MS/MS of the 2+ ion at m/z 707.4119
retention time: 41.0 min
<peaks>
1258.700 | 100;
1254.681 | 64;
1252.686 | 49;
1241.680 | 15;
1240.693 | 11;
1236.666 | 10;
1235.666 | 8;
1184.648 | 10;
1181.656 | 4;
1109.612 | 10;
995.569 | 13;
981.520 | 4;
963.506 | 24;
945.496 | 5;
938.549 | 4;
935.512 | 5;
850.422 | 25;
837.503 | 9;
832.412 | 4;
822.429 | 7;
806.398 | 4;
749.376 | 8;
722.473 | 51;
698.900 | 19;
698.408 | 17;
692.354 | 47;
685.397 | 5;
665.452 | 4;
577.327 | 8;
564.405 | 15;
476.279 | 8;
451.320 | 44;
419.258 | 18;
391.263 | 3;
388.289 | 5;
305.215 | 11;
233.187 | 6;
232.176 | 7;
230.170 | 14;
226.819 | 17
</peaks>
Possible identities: {"[+304.2071]-NGTDGTIK[+304.2071]": 0.99}
Chemical formula: C48[13C]14H106N12[15N]4O20
Precursor error: -2.0 ppm
Intensity explained: 50%
Backbone bonds with an ion: 7 of 7
Stretches of unproven order: none
Fragment assignments: 305.215 is intact tag, 391.263 is a1+, 419.258 is b1+, 451.320 is y1+, 476.279 is b2+, 564.405 is y2+, 577.327 is b3+, 665.452 is y3+, 692.354 is b4+, 698.408 is p-H2O++, 698.900 is p-NH3++, 722.473 is y4+, 749.376 is b5+, 822.429 is a6+, 832.412 is b6-H2O+, 837.503 is y5+, 850.422 is b6+, 935.512 is a7+, 938.549 is y6+, 945.496 is b7-H2O+, 963.506 is b7+, 995.569 is y7+

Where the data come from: The digestion used trypsin. The spectra were recorded on Orbitrap Fusion Lumos.